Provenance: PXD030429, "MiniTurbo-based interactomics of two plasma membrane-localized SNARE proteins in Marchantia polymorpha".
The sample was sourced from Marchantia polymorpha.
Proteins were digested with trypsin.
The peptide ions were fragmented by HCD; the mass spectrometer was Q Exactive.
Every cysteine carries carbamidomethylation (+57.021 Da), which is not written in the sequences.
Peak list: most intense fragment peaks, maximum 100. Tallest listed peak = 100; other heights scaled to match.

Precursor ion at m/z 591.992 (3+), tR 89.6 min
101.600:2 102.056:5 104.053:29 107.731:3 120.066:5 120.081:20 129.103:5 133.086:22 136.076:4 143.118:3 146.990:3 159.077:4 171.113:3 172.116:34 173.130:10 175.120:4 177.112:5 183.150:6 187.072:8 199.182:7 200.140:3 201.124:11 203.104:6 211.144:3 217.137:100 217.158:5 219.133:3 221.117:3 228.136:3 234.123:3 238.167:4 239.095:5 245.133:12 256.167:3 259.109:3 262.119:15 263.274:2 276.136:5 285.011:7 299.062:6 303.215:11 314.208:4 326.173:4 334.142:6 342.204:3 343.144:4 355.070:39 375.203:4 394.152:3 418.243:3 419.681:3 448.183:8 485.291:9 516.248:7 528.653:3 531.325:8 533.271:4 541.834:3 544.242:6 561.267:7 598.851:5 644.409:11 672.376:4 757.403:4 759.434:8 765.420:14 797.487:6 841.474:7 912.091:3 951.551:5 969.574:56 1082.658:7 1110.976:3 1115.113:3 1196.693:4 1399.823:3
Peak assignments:
ion	m/z
y2 +RK	303.215
y3 +D	418.243
y4 +I	531.325
y5 +I	644.409
y6 +D	759.434
y8 +PL	969.574
y8 2+	485.291
y9 +L	1082.658
y9 2+	541.834
y10 +N	1196.693
y10 2+	598.851
y13 2+ +GEF	765.420
b2 +MI	245.133
y1-H2O	129.103
y8-H2O	951.551
a2	217.137
internal IG-CO	143.118
internal GE-CO	159.077
internal IG	171.113
internal LP-CO	183.150
internal GE	187.072
internal NL-CO	200.140
internal LP	211.144
internal NL	228.136
internal FN-CO	234.123
internal FN	262.119
internal PLD	326.173
internal GEF	334.142
internal LDI	342.204
internal FNL	375.203
internal GEFN	448.183
E immonium	102.056
M immonium	104.053
F immonium	120.081
Top candidate: MIGEFNLPLDIIDRK
Estimated confidence: confident, 99%
Modified residues: none | Calculated monoisotopic mass: 1772.9495 Da | Matched intensity: 58% | Cleavages seen: 9 of 14 | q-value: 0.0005